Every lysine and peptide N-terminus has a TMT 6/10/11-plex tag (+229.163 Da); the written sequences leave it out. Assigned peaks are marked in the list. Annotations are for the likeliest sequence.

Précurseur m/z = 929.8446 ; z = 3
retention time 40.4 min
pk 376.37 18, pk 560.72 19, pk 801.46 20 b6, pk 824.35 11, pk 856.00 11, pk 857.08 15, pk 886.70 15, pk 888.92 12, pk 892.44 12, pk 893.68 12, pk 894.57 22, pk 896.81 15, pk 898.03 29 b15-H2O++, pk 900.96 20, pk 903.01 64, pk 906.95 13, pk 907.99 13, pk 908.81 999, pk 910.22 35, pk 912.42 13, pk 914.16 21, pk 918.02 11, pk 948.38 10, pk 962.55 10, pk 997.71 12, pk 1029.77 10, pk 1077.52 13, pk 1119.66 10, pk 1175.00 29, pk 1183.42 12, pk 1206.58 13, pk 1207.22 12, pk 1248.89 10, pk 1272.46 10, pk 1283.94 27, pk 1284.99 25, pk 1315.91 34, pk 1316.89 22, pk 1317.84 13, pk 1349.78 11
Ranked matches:
#1 ESVNAAFEM[Oxidation]TLTEGSKLEK [strong]
Mods: oxidation on M9
Intensity explained: 3%
Bond coverage: 1 of 18
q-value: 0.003
Stretches of unproven order: E1-A6, F7-K19

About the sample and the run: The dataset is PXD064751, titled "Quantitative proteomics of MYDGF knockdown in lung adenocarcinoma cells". In terms of species, the sample is from Homo sapiens. Protein digestion was performed with trypsin. Acquired on Orbitrap Fusion Lumos with CID. Fragment m/z values are accurate only to about 0.5.